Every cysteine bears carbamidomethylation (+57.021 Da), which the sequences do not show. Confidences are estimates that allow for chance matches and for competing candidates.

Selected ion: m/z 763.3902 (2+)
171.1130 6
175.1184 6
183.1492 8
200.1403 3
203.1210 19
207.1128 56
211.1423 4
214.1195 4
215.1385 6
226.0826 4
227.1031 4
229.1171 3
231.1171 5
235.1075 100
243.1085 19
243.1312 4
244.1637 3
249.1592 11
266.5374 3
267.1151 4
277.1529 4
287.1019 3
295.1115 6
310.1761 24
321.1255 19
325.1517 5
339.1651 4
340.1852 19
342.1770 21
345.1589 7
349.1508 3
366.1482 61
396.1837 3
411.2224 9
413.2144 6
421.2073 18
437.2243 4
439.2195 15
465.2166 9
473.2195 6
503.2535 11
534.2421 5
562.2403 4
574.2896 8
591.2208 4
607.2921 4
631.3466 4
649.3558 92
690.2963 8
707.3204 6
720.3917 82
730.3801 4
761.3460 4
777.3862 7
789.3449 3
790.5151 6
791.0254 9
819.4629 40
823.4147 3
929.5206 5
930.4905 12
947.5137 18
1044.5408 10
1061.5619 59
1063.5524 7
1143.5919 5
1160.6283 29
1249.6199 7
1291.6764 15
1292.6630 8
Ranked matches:
- AYMVNQVAPIEYK	0.99
Modified residues: none; Elemental formula: C70H108N16O20S; Bonds covered: 9 of 12; Measured neutral mass: 1524.766 Da; Peptide ends: one end was not made by the enzyme
Annotated peaks:
ion	m/z
VA internal	171.1130
PI-CO internal	183.1492
MV-CO internal	203.1210
a2	207.1128
PI internal	211.1423
VN internal	214.1195
MV internal	231.1171
b2	235.1075
NQ internal	243.1085
YM-CO internal	267.1151
YM internal	295.1115
y2	310.1761
PIE internal	340.1852
VNQ internal	342.1770
MVN internal	345.1589
b3	366.1482
APIE internal	411.2224
NQVA internal	413.2144
y3-H2O	421.2073
a4	437.2243
y3	439.2195
b4	465.2166
MVNQ internal	473.2195
PIEY internal	503.2535
y5-H2O	631.3466
y5	649.3558
b6-NH3	690.2963
b6	707.3204
y6	720.3917
y7	819.4629
y8-NH3	930.4905
y8	947.5137
y9-NH3	1044.5408
y9	1061.5619
y10	1160.6283
y11	1291.6764

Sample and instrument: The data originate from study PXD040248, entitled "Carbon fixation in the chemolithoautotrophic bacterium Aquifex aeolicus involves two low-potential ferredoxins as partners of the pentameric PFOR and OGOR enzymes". The analysed material came from Aquifex aeolicus. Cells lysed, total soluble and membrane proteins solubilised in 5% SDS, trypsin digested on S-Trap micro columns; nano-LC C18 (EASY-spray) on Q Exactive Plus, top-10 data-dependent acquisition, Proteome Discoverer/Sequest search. Sample details: strain: VF5; material: cells; medium: SME mineral medium with thiosulfate under H2/CO2; time: late exponential phase; extract: total protein extract (5% SDS), S-Trap digestion. Protease used: trypsin. Fragmentation technique: HCD.